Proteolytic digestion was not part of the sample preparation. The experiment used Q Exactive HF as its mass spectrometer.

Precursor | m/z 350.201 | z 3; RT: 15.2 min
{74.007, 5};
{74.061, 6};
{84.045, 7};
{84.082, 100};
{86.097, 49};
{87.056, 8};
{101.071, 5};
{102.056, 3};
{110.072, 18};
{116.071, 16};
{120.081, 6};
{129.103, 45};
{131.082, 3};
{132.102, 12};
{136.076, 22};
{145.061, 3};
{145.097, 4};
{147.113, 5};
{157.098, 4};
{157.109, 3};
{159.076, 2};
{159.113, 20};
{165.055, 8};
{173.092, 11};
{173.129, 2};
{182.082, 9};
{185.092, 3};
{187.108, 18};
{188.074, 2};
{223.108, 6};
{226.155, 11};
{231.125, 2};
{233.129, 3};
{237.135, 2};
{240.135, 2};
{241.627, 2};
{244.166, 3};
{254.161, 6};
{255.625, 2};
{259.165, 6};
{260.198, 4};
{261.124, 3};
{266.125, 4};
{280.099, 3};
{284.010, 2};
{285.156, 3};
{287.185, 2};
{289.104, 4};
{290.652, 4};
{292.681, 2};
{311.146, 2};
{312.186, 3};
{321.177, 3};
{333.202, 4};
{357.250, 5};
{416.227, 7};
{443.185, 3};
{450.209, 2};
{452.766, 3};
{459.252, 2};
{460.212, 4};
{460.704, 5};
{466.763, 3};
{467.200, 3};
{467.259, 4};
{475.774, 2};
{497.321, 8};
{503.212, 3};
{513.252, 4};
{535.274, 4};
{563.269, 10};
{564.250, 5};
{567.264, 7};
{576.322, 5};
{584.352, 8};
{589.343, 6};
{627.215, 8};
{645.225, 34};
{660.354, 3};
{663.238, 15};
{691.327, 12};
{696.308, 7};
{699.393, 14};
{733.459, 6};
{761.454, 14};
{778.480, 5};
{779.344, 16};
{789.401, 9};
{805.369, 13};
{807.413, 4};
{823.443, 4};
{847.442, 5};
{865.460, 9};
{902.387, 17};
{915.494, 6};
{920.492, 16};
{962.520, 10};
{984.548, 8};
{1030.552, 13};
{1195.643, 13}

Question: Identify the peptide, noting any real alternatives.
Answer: KPSQHNPKL (prob. 99%)

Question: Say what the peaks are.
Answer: 84.082 is Imm-K-NH3; 86.097 is Imm-L/I; 110.072 is Imm-H; 920.492 is y8; 132.102 is y1; 226.155 is b2; 789.401 is b7; 87.056 is Imm-N; 84.045 is Imm-Q-NH3; 357.250 is y3; 101.071 is Imm-Q; 157.098 is b3²⁺; 260.198 is y2; 823.443 is y7; 459.252 is b8²⁺

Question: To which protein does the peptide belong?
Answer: Ubiquitin carboxyl-terminal hydrolase 30 (USP30, Q70CQ3), residues 362 to 370.

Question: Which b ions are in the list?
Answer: b2, b3, b7 and b8.

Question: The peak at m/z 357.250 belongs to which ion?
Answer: mz=357.250; ion=y3; description=the last 3 residues (PKL), charge 1+

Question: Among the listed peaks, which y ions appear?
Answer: y1, y2, y3, y7 and y8.